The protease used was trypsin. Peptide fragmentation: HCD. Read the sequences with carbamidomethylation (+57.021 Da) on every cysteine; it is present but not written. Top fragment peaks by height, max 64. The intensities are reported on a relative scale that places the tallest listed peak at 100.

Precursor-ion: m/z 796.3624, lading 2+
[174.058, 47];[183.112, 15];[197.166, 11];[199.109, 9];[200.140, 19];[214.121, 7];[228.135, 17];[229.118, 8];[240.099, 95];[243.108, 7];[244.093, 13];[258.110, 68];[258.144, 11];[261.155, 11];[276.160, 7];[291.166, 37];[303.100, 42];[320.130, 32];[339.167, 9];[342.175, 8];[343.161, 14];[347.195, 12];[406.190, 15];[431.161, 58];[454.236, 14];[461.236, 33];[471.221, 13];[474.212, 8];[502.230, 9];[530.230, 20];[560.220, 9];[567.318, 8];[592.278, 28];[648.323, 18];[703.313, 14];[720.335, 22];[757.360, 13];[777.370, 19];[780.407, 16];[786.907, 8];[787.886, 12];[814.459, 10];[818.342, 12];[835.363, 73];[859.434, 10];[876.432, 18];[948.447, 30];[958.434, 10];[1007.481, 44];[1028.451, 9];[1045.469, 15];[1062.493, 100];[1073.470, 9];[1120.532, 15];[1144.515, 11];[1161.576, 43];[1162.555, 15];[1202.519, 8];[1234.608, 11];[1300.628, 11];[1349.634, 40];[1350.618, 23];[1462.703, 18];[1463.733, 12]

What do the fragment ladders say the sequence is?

The precursor is at m/z 796.3624, its charge is 2+, and its neutral mass is 1590.710 Da.

Starting from water plus a proton (19.018), the y series reads from the C-terminus:
y2 276.160: +257.142 = possibly E + K, or R + T
y3 347.195: +71.035 = A
y4 461.236: +114.041 = N
y5 592.278: +131.042 = M
y6 720.335: +128.057 = Q
y7 835.363: +115.028 = D
y8 948.447: +113.084 = L/I
y9 1062.493: +114.046 = N
y10 1161.576: +99.083 = V
Step from the final y ion to the whole peptide (MH+): 430.14 = residues left unassigned

Here is the b series, read from the N-terminus and starting from a proton (1.007):
b1 174.058: +173.051 = M with the terminal +42.01
b2 303.100: +129.042 = E
b3 431.161: +128.061 = Q
b4 530.230: +99.069 = V
b6 757.360: +227.130 = possibly A + R, or L/I + N, or Q + V

Putting the steps together: [Acetyl]-MEQVNLDQMNA<257.142>. This is not a full sequence. L stands for leucine or isoleucine, which have the same mass.

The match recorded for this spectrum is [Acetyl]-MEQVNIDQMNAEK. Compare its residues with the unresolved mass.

EK weighs 257.138, for the gap of 257.142.
Peptide mass: 1590.702 Da (calculated).

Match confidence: almost certain, 99%
Ion assignments:
b1 174.058
int QV-CO 200.140
int VN 214.121
int QV 228.135
int ID 229.118
int EQ-H2O 240.099
int DQ 244.093
int EQ 258.110
y2-H2O 258.144
y2 276.160
b2 303.100
int QVN 342.175
int NID 343.161
y3 347.195
b3 431.161
y4 461.236
int EQVN 471.221
b4 530.230
y5 592.278
y6-NH3 703.313
y6 720.335
b6 757.360
y7-NH3 818.342
y7 835.363
y8 948.447
y9-NH3 1045.469
y9 1062.493
y10-NH3 1144.515
y10 1161.576